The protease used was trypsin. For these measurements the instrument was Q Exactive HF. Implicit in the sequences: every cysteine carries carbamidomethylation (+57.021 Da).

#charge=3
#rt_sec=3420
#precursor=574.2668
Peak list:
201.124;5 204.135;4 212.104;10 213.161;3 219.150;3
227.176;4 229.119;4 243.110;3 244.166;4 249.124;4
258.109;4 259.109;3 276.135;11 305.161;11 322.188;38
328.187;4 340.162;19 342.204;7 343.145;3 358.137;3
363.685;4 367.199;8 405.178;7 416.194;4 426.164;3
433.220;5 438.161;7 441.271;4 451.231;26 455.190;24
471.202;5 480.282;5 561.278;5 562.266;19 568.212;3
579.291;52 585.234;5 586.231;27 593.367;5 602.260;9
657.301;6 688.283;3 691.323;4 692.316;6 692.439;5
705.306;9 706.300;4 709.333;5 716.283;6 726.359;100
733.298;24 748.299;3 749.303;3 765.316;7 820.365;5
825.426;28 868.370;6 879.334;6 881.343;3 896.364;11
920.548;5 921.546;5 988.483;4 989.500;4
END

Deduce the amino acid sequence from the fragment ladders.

The precursor sits at m/z 574.2668 with charge 3+, so the neutral mass is 1719.779 Da.

y-ion ladder, read starting at the C-terminus, from H2O plus a proton (19.018):
y2 322.188: +303.170 = a gap that fits F + R (order open)
y3 451.231: +129.043 = E
y4 579.291: +128.060 = Q
y5 726.359: +147.068 = F
y6 825.426: +99.067 = V
y7 988.483: +163.057 = Y
From the end of the y ladder to the whole peptide (MH+): 732.30 = residues left unassigned

b series, N-terminal residue first, counted from a proton (1.007):
b 343.145: +342.138 = residues left unassigned
b 471.202: +128.057 = Q
b 586.231: +115.029 = D
b 733.298: +147.067 = F
b 896.364: +163.066 = Y

Putting the steps together: {342.138}QDFYVFQE{303.170}. This is not a full sequence.

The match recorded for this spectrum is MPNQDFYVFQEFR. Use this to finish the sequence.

342.138 = MPN (calculated 342.136)
303.170 = FR (calculated 303.170)
Its calculated mass is 1719.772 Da, and the precursor gives 1719.779.

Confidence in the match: firm, 99%
Ions assigned:
212.104 internal PN
243.110 internal NQ
258.109 internal QE
276.135 internal FQ
305.161 y2-NH3
322.188 y2
340.162 internal PNQ
343.145 b3
358.137 internal NQD
363.685 y5 2+
405.178 internal FQE
426.164 internal DFY
433.220 y3-H2O
451.231 y3
455.190 internal PNQD
471.202 b4
561.278 y4-H2O
562.266 y4-NH3
579.291 y4
586.231 b5
602.260 internal PNQDF
705.306 a6
709.333 y5-NH3
726.359 y5
733.298 b6
825.426 y6
868.370 a7
879.334 b7-NH3
896.364 b7
988.483 y7